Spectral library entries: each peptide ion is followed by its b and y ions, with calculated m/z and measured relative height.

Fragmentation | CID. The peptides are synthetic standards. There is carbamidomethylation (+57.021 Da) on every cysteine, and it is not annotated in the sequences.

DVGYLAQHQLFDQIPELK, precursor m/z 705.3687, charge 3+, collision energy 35
215.10 4.0 "b2+"
260.20 5.0 "y2+"
272.12 4.0 "b3+"
389.24 2.0 "y3+"
421.73 3.0 "y7++"
435.19 9.0 "b4+"
442.72 1.0 "b8++"
486.29 61.0 "y4+"
495.27 6.0 "y8++"
506.75 9.0 "b9++"
548.27 9.0 "b5+"
551.81 2.0 "y9++"
563.29 42.0 "b10++"
599.38 12.0 "y5+"
615.84 5.0 "y10++"
619.31 6.0 "b6+"
636.82 13.0 "b11++"
684.37 10.0 "y11++"
694.34 11.0 "b12++"
727.43 10.0 "y6+"
747.37 3.0 "b7+"
748.40 8.0 "y12++"
758.36 27.0 "b13++"
783.92 29.0 "y13++"
814.91 72.0 "b14++"
840.46 40.0 "y14++"
842.46 29.0 "y7+"
863.43 2.0 "b15++"
884.43 2.0 "b8+"
921.99 9.0 "y15++"
927.95 6.0 "b16++"
950.50 100.0 "y16++"
984.50 18.0 "b17++"
989.53 36.0 "y8+"
1012.48 5.0 "b9+"
1102.61 1.0 "y9+"
1125.57 8.0 "b10+"
1272.64 1.0 "b11+"

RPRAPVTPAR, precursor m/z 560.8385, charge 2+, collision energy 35
175.12 3.0 "y1+"
254.16 11.0 "b2+"
272.17 14.0 "y5++"
343.21 4.0 "y3+"
410.26 4.0 "b3+"
434.26 5.0 "y8++"
444.26 2.0 "y4+"
473.78 5.0 "b9++"
481.30 5.0 "b4+"
482.79 100.0 "y9++"
543.32 36.0 "y5+"
640.38 5.0 "y6+"
677.42 3.0 "b6+"
711.41 11.0 "y7+"
778.47 2.0 "b7+"
867.52 9.0 "y8+"
946.56 8.0 "b9+"
964.57 12.0 "y9+"

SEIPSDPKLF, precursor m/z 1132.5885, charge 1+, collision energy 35
407.27 2.0 "y3+"
504.32 100.0 "y4+"
619.34 2.0 "y5+"
629.28 2.0 "b6+"
803.43 39.0 "y7+"
854.43 4.0 "b8+"
916.51 31.0 "y8+"
967.51 40.0 "b9+"

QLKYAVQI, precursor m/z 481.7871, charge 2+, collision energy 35
242.15 13.0 "b2+"
260.16 17.4 "y2+"
359.23 13.0 "y3+"
416.24 100.0 "b7++"
703.41 26.1 "b6+"
721.42 4.3 "y6+"
831.47 8.7 "b7+"

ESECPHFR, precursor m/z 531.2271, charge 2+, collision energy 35
175.12 6.0 "y1+"
217.08 2.0 "b2+"
278.65 3.0 "y4++"
322.19 25.0 "y2+"
346.12 4.0 "b3+"
358.67 19.0 "y5++"
423.19 14.0 "y6++"
459.25 9.0 "y3+"
466.71 26.0 "y7++"
506.16 5.0 "b4+"
556.30 100.0 "y4+"
716.33 28.0 "y5+"
740.27 7.0 "b6+"
845.37 10.0 "y6+"
887.34 6.0 "b7+"

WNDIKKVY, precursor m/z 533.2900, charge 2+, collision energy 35
182.08 33.3 "y1+"
269.17 3.3 "y4++"
281.15 11.7 "y2+"
301.13 11.7 "b2+"
383.23 3.3 "y6++"
393.22 3.3 "b6++"
409.24 15.0 "y3+"
416.16 13.3 "b3+"
440.25 11.7 "y7++"
442.75 100.0 "b7++"
650.42 15.0 "y5+"
657.34 3.3 "b5+"
765.45 28.3 "y6+"
785.43 15.0 "b6+"
879.49 8.3 "y7+"
884.50 28.3 "b7+"

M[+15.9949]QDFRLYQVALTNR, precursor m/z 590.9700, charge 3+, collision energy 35
276.10 8.0 "b2+"
289.16 8.0 "y2+"
337.20 4.0 "y6++"
347.65 4.0 "b5++"
390.21 40.0 "y3+"
391.13 16.0 "b3+"
401.23 4.0 "y7++"
404.19 8.0 "b6++"
485.73 16.0 "b7++"
503.29 76.0 "y4+"
538.20 4.0 "b4+"
539.31 4.0 "y9++"
549.76 100.0 "b8++"
574.33 100.0 "y5+"
599.29 24.0 "b9++"
617.36 8.0 "y10++"
634.81 60.0 "b10++"
673.40 40.0 "y6+"
691.35 40.0 "b11++"
694.30 8.0 "b5+"
741.87 12.0 "b12++"
748.40 60.0 "y12++"
801.46 20.0 "y7+"
807.38 12.0 "b6+"
812.43 8.0 "y13++"
970.45 12.0 "b7+"